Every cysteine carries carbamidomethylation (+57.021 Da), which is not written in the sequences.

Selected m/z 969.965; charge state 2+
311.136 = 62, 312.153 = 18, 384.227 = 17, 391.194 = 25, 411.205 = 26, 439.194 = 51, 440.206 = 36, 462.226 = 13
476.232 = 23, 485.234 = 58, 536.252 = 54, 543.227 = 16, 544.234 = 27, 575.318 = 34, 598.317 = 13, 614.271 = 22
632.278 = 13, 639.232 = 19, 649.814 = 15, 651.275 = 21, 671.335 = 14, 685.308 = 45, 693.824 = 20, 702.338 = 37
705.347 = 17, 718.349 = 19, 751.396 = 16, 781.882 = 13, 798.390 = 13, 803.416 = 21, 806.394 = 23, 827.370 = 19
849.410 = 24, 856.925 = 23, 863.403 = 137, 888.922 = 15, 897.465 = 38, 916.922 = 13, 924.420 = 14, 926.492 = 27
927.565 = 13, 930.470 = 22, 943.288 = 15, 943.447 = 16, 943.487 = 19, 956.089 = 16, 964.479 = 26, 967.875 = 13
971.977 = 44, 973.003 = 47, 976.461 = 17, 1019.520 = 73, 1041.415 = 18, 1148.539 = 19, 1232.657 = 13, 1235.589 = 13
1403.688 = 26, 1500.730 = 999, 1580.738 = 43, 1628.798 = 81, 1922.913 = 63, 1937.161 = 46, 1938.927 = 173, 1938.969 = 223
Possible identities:
1. YFQPPASWVQCALESR (high, 99%)
Formula: C88H127N23O25S
Calculated monoisotopic mass: 1937.9094 Da
Share of listed intensity explained: 57%
Backbone bonds with an ion: 8 of 15
Protein's organism: Mus musculus
Observed mass: 1937.915 Da
Assignments:
391.194: y3
575.318: y5
863.403: y7
1148.539: y9
1235.589: y10
1403.688: y12
702.338: y12^2
1500.730: y13
1628.798: y14
311.136: b2
439.194: b3
536.252: b4
693.824: y12-17^2
806.394: y14-17^2
411.205: a3
1938.927: p

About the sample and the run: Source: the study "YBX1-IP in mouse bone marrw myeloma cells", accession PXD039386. Taxon: Mus musculus. Proteins interacting with YBX1 were immunoprecipitated from total lysate of mouse bone marrow myeloma cells using a YBX1 antibody and identified by mass spectrometry. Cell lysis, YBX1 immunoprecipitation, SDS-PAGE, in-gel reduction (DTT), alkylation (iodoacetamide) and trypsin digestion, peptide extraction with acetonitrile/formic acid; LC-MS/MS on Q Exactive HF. The sample: material: bone marrow myeloma cells; treatment: immunoprecipitation with anti-YBX1 antibody; extract: YBX1 immunoprecipitate, in-gel trypsin digest. The proteins were cleaved with trypsin. Precursors were fragmented using CID; instrument: Q Exactive HF.